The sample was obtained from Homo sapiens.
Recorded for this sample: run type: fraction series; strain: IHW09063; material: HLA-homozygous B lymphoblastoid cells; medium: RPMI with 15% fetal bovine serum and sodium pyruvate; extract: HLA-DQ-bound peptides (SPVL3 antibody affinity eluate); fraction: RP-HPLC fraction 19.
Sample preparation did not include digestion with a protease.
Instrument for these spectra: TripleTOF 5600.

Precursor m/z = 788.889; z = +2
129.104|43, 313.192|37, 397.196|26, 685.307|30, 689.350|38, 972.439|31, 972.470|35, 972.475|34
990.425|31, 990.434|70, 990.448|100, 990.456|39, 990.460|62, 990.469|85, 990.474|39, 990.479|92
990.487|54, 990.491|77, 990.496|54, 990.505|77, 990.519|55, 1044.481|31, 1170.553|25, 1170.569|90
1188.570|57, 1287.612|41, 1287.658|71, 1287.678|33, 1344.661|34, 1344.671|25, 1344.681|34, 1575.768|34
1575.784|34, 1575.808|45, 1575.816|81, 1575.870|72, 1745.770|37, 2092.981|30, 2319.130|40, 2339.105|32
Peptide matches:
1) EGRFAQVSDPTVGVD [fairly high]
Theoretical neutral mass: 1575.7529 Da
Explained intensity: 15%
Cleavages seen: 5 of 14
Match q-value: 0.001
From protein: Ras-related protein Rab-39B (RAB39B, Q96DA2)
Residues: 30-44
Stretches of unproven order: E1-Q6, V7-D9, P10-T11, V14-D15
Ion assignments:
* 689.350 = b6
* 972.439 = b9-H2O
* 990.460 = b9
* 1170.553 = b11-H2O
* 1188.570 = b11
* 1287.612 = b12
* 1344.661 = b13